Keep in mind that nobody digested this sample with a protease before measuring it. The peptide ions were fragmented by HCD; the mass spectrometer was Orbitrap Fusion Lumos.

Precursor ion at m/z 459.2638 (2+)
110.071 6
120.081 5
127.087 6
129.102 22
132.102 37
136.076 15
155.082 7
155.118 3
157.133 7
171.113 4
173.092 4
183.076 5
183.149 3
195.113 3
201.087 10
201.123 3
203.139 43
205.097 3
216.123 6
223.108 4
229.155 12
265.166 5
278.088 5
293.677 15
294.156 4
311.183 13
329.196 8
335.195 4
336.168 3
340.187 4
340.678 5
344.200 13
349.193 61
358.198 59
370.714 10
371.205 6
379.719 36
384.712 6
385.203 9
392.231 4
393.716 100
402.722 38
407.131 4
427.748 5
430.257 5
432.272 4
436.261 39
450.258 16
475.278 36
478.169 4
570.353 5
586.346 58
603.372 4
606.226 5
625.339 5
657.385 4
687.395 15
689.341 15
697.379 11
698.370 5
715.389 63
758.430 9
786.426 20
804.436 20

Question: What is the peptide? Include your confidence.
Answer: GPRFKEAL
Reliability: 98%

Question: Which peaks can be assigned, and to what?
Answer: 120.081 -> F immonium, 127.087 -> a2, 132.102 -> y1, 155.082 -> b2, 173.092 -> int(EA-CO), 183.076 -> int(EA-H2O), 201.087 -> int(EA), 203.139 -> y2, 293.677 -> b5^2+, 294.156 -> b3-NH3, 311.183 -> b3, 349.193 -> b6-H2O^2+, 358.198 -> b6^2+, 384.712 -> b7-H2O^2+, 385.203 -> b7-NH3^2+, 393.716 -> b7^2+, 432.272 -> int(RFK), 450.258 -> prec-H2O^2+, 586.346 -> b5, 687.395 -> a6, 697.379 -> b6-H2O, 715.389 -> b6, 758.430 -> a7, 786.426 -> b7

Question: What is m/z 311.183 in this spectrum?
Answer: That peak, m/z 311.183, is b3: the first 3 residues (GPR), charge 1+.

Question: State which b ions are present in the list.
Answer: b2, b3, b5, b6 and b7.